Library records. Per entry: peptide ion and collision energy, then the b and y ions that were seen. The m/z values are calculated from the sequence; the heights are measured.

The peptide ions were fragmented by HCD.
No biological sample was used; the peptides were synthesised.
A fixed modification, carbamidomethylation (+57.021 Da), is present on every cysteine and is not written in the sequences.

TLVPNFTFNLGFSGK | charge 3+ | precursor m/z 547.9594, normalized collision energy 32
147.113	11	y1
204.134	5	y2
215.139	100	b2
291.166	12	y3
314.207	11	b3
438.235	5	y4
495.256	47	y5
525.303	6	b5
559.287	4	y10^2
608.340	16	y6
664.835	11	y12^2
672.372	10	b6
722.383	19	y7
773.419	3	b7
869.452	16	y8
920.488	3	b8
970.499	9	y9
1034.531	3	b9
1117.568	5	y10
1231.611	5	y11

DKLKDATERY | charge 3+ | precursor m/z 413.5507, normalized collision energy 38
182.081	11	y1
244.129	15	b2
284.640	2	y4^2
300.671	2	b5^2
338.182	30	y2
357.213	18	b3
441.719	19	y7^2
467.225	49	y3
485.308	3	b4
498.261	7	y8^2
568.273	72	y4
639.310	84	y5
754.337	100	y6
882.432	25	y7

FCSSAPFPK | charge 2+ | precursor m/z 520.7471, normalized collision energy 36
147.113	8	y1
244.166	100	y2
308.106	12	b2
391.234	8	y3
447.213	2	y8^2
488.287	40	y4
559.324	9	y5
646.356	12	y6
733.388	43	y7
893.419	12	y8

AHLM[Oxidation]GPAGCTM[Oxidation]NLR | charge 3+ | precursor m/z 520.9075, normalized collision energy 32
175.119	18	y1
209.103	19	b2
235.115	2	b4^2
263.626	5	b5^2
275.144	1	y4^2
288.203	9	y2
312.152	21	b6^2
322.187	16	b3
325.668	10	y5^2
347.671	13	b7^2
376.181	13	b8^2
402.246	29	y3
405.683	11	y6^2
469.223	14	b4
518.239	2	y9^2
526.244	100	b5
546.750	2	y10^2
549.281	37	y4
623.297	2	b6
650.329	70	y5
694.334	30	b7
751.356	41	b8
810.360	18	y6
867.381	33	y7
911.386	5	b9
938.418	10	y8

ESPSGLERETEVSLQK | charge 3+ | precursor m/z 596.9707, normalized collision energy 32
147.113	16	y1
217.082	9	b2
275.171	10	y2
388.255	5	y3
475.287	14	y4
543.757	1	b10^2
545.299	8	y9^2
574.356	10	y5
609.820	20	y10^2
666.362	11	y11^2
694.873	55	y12^2
703.398	5	y6
738.389	100	y13^2
786.915	57	y14^2
804.446	3	y7
830.431	3	y15^2

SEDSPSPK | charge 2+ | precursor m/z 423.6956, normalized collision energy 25
217.082	38	b2
244.166	8	y2
331.198	3	y3
332.109	6	b3
419.141	2	b4
428.250	11	y4
515.282	17	y5
630.309	100	y6
759.352	6	y7

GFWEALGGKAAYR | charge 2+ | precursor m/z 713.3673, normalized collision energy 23
175.119	11	y1
205.097	3	b2
338.182	6	y2
361.701	1	y7^2
391.176	21	b3
409.219	6	y3
418.243	2	y8^2
453.761	16	y9^2
480.257	17	y4
518.283	15	y10^2
520.219	18	b4
591.256	29	b5
608.352	5	y5
611.322	75	y11^2
665.373	23	y6
684.857	10	y12^2
704.340	44	b6
722.394	100	y7
761.362	7	b7
818.383	3	b8
835.478	42	y8
906.516	36	y9
946.478	3	b9
1017.515	5	b10
1035.558	17	y10
1088.552	4	b11
1221.637	4	y11
1251.616	3	b12

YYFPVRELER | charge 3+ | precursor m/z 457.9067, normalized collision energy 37
175.119	67	y1
304.162	3	y2
327.134	6	b2
351.698	3	y5^2
401.233	6	y6^2
417.246	9	y3
449.759	67	y7^2
523.293	100	y8^2
546.288	13	y4
604.825	55	y9^2
898.510	3	y7

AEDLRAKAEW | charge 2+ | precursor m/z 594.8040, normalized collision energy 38
201.087	57	b2
205.097	80	y1
328.672	3	b6^2
334.140	4	y2
392.719	6	b7^2
428.238	37	b8^2
437.251	30	y7^2
492.759	17	b9^2
494.764	6	y8^2
559.285	7	y9^2
585.299	29	b5
604.309	7	y5
656.336	14	b6
760.410	9	y6
784.431	100	b7
855.468	33	b8
873.494	28	y7
984.511	52	b9
988.521	43	y8
1117.564	9	y9

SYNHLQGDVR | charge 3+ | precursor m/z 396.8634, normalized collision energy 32
175.119	64	y1
251.103	6	b2
274.187	100	y2
308.148	4	b5^2
344.193	1	y6^2
389.214	6	y3
412.722	35	y7^2
446.236	53	y4
469.744	21	y8^2
502.204	5	b4
551.275	9	y9^2
574.294	62	y5
615.289	15	b5
687.378	80	y6
824.437	7	y7

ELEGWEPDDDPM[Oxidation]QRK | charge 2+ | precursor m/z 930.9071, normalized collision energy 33
243.134	20	b2
303.214	4	y2
372.177	9	b3
429.198	8	b4
431.272	6	y3
453.211	2	y7^2
559.251	25	y9^2
615.277	17	b5
623.772	2	y10^2
675.361	100	y5
716.812	2	y11^2
744.320	23	b6
745.322	15	y12^2
790.388	24	y6
809.844	9	y13^2
905.415	12	y7
1020.441	6	y8
1117.494	97	y9
1186.453	1	b10
1246.537	22	y10
1432.616	3	y11
1489.638	2	y12

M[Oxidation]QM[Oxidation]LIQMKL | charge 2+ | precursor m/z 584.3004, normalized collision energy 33
132.102	27	y1
260.197	100	y2
276.101	46	b2
391.237	58	y3
423.137	73	b3
519.296	81	y4
536.221	65	b4
632.380	36	y5
649.305	23	b5
745.464	36	y6
777.363	19	b6
892.499	45	y7

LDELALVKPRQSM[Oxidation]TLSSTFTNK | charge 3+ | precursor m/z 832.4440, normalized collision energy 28
147.113	24	y1
229.118	65	b2
261.156	29	y2
358.161	100	b3
362.203	24	y3
471.245	29	b4
542.282	47	b5
655.366	35	b6
754.435	18	b7
784.384	12	y7
807.401	65	y14^2
871.449	59	y15^2
920.983	76	y16^2
977.525	71	y17^2
998.515	76	y9
1013.044	71	y18^2
1067.564	12	b19^2
1069.586	24	y19^2
1191.620	12	y21^2

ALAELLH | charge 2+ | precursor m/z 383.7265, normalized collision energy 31
156.077	100	y1
185.128	24	b2
256.166	2	b3
269.161	31	y2
382.245	11	y3
511.287	9	y4
582.325	31	y5